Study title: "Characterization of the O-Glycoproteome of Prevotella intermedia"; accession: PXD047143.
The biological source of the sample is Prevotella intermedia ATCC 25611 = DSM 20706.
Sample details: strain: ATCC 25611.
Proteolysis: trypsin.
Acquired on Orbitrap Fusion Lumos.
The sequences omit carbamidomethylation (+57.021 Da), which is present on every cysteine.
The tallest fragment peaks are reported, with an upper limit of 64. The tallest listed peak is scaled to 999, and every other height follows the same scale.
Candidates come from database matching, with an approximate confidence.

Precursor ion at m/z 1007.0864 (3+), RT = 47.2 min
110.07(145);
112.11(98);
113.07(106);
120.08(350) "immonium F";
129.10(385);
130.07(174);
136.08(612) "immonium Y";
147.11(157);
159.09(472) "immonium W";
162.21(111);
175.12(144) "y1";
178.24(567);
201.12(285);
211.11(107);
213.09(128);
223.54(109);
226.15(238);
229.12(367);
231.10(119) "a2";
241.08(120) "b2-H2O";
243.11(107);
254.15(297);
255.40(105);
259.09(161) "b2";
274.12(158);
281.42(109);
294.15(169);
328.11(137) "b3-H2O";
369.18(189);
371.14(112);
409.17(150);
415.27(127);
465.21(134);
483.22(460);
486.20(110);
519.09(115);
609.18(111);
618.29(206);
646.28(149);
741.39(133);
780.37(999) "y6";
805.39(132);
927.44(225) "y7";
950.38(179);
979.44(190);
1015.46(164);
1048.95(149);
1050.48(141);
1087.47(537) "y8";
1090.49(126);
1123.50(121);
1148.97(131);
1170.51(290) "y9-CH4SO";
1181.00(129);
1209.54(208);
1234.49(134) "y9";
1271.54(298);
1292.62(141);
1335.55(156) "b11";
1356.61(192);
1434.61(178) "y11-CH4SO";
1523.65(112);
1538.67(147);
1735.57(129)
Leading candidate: EESWEDMKGDKWYTM(ox)CFPFEMTR (0.90)
Mods: oxidation on M15 | Molecular formula: C133H187N31O42S4 | Theoretical neutral mass: 3018.2333 Da | Explained intensity: 35% | Backbone bonds with an ion: 7 of 22 | From protein: Uncharacterized protein (CUB97_08005, A0A2D3M5J7) | Position in protein: 408-430 | Precursor neutral mass: 3018.237 Da